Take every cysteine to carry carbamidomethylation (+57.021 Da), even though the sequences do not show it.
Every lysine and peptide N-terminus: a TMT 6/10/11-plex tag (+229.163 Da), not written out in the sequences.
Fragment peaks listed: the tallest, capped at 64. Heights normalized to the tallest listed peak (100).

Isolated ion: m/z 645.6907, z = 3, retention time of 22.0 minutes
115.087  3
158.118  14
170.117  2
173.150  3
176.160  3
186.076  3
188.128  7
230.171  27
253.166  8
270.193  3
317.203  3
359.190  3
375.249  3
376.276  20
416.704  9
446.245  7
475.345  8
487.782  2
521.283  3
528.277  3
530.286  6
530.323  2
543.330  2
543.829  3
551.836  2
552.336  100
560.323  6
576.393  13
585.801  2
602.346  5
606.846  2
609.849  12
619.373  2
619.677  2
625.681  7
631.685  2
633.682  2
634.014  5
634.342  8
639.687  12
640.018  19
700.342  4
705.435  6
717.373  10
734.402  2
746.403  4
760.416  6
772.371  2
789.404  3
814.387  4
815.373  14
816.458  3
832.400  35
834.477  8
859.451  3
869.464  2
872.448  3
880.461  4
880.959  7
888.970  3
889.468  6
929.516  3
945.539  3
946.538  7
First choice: SERDDLREETVK [99%]
PTMs: only the fixed ones; Molecular formula: C75[13C]8H141N21[15N]2O29; Error: +1.4 ppm; Matched intensity: 66%; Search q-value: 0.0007; Precursor neutral mass: 1934.050 Da
Identified fragments:
230.171  intact tag
270.193  int. LR
317.203  b1
359.190  b4^2
376.276  y1
416.704  b5^2
446.245  b2
475.345  y2
528.277  int. LREE
543.330  y7-18^2
552.336  y7^2
576.393  y3
602.346  b3
609.849  y8^2
639.687  precursor-18^3
640.018  precursor-17^3
700.342  b4-17
705.435  y4
717.373  b4
814.387  b5-18
815.373  b5-17
832.400  b5
834.477  y5

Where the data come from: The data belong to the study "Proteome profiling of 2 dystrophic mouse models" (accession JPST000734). The sample was sourced from Mus musculus. Sample conditions: strain: C57BL/6 background; material: tibialis anterior muscle; health: mixed: healthy and Duchenne muscular dystrophy models; time: 16 weeks of age; multiplexed genotypes: wild type, mdx, mdx52 (3 mice each); fraction: IEF fraction 47. Proteins were subjected to digestion with trypsin. Spectra were recorded on Q Exactive using HCD fragmentation.